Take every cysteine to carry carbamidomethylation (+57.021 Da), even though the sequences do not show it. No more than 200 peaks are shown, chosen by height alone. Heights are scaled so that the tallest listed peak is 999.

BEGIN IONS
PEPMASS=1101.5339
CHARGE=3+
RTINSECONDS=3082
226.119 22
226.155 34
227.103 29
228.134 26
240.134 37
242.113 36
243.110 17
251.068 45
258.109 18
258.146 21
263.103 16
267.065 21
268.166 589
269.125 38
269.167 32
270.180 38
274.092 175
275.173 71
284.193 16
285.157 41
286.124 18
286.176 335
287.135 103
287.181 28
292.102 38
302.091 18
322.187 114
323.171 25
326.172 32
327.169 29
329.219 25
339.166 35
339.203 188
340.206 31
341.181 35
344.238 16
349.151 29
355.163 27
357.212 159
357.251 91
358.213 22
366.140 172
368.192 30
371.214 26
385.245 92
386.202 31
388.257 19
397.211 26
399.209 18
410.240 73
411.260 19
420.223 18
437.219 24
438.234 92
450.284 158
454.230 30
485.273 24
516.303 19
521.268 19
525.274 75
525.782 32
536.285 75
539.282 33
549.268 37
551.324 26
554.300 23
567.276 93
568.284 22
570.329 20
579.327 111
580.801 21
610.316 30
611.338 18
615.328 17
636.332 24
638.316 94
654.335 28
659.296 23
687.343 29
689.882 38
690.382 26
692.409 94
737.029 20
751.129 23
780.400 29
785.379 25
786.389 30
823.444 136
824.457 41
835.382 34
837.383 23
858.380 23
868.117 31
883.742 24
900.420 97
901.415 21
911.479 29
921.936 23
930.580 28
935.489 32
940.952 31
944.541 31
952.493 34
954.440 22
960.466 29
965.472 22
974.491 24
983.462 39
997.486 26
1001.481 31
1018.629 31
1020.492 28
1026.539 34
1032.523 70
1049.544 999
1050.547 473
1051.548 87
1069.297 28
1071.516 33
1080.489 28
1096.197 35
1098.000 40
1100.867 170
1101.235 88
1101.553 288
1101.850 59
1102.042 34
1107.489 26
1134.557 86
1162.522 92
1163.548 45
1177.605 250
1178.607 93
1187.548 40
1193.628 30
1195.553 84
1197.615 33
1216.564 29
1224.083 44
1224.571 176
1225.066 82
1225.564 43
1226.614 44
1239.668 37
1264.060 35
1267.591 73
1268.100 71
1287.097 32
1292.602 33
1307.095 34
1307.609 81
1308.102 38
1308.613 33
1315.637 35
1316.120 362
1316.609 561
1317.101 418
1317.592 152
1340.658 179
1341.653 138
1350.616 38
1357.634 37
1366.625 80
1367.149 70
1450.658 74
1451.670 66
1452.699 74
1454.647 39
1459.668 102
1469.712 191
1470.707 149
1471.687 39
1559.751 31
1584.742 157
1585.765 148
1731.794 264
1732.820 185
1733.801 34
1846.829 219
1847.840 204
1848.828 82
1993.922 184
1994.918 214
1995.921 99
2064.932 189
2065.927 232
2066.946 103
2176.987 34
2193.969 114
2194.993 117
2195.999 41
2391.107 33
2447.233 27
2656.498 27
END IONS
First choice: VSVVANTPSGPVEAFDFDEYQPEMLEKFR with an M+1 precursor (more likely than not, 70%); or VSVVAN[+0.9840]TPSGPVEAFDFDEYQPEMLEKFR (less likely, 20%)
From protein: Collagen alpha-3(VI) chain (COL6A3, P12111)
Protein positions: 1887-1915
Measured neutral mass: 3301.580 Da (M+1 peak)
What each peak is, taking the likeliest candidate:
QP internal: 226.119
PE internal: 227.103
EK-18 internal: 240.134
PSG internal: 242.113
EK internal: 258.146
FD internal: 263.103
b3-18: 268.166
ANT-18 internal: 269.125
b3-18 iso1: 269.167
VVA internal: 270.180
VAN internal: 285.157
b3: 286.176
ANT internal: 287.135
b3 iso1: 287.181
y2: 322.187
PVE internal: 326.172
PSGP internal: 339.166
SGPV internal: 341.181
QPE internal: 355.163
SVVA internal: 357.212
a4: 357.251
SVVA internal iso1: 358.213
b4: 385.245
VANT internal: 386.202
PVEA internal: 397.211
PSGPV internal: 438.234
y3: 450.284
y8^2: 525.274
PSGPVE internal: 567.276
PSGPVE internal iso1: 568.284
b6: 570.329
y4: 579.327
y9-17^2: 580.801
b7-17: 654.335
y5: 692.409
y6: 823.444
y7: 952.493
y8-17: 1032.523
y8: 1049.544
y8 iso1: 1050.547
y8 iso2: 1051.548
y9: 1177.605
y9 iso1: 1178.607
y19^2: 1195.553
y20^2: 1224.083
y21^2: 1267.591
y21^2 iso1: 1268.100
y22-18^2: 1307.095
y22-17^2: 1307.609
y22-17^2 iso1: 1308.102
y22-17^2 iso2: 1308.613
y22^2: 1316.120
y10: 1340.658
y10 iso1: 1341.653
y23-18^2: 1357.634
y23^2: 1366.625
y25-17^2: 1450.658
y11-17: 1452.699
y11: 1469.712
y11 iso1: 1470.707
y12: 1584.742
y13: 1731.794
y14: 1846.829
y14 iso1: 1847.840
y14 iso2: 1848.828
y15: 1993.922
y15 iso1: 1994.918
y15 iso2: 1995.921
y16: 2064.932
y16 iso1: 2065.927
y16 iso2: 2066.946
y17-17: 2176.987
y17: 2193.969

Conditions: The sample under study is from Homo sapiens. Sample details: strain: primary adipose-derived stem cells; medium: StemPro E8 serum- and albumin-free medium; time: 24 h preconditioning; method: nanoUPLC C18 reversed phase, Q Exactive Plus, positive mode, label-free. The enzyme used for digestion was trypsin. Which fragmentation method? HCD.